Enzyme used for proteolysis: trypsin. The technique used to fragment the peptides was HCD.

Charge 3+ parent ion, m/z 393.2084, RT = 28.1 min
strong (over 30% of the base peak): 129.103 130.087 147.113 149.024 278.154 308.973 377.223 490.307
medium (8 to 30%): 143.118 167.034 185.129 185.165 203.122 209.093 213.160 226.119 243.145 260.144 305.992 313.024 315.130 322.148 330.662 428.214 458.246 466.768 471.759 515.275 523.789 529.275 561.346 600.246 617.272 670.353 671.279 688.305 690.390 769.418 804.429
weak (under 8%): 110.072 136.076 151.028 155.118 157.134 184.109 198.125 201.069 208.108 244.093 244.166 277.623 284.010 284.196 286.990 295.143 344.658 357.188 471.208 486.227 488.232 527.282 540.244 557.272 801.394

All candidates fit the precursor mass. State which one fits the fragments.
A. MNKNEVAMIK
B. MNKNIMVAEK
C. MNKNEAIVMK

C, sequence MNKNEAIVMK.

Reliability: 99%
Annotation:
129.103  y1-H2O
130.087  y1-NH3
147.113  y1
157.134  int(AI-CO)
185.129  int(AI)
185.165  int(IV-CO)
213.160  int(IV)
243.145  int(NK)
244.093  int(NE)
260.144  y2-H2O
278.154  y2
284.196  int(AIV)
315.130  int(NEA)
344.658  b6^2
357.188  int(NKN)
377.223  y3
428.214  int(NEAI)
466.768  y8^2
471.208  b4-NH3
488.232  b4
490.307  y4
515.275  y9-NH3^2
523.789  y9^2
561.346  y5
600.246  b5-NH3
617.272  b5
671.279  b6-NH3
688.305  b6
690.390  y6
801.394  b7
804.429  y7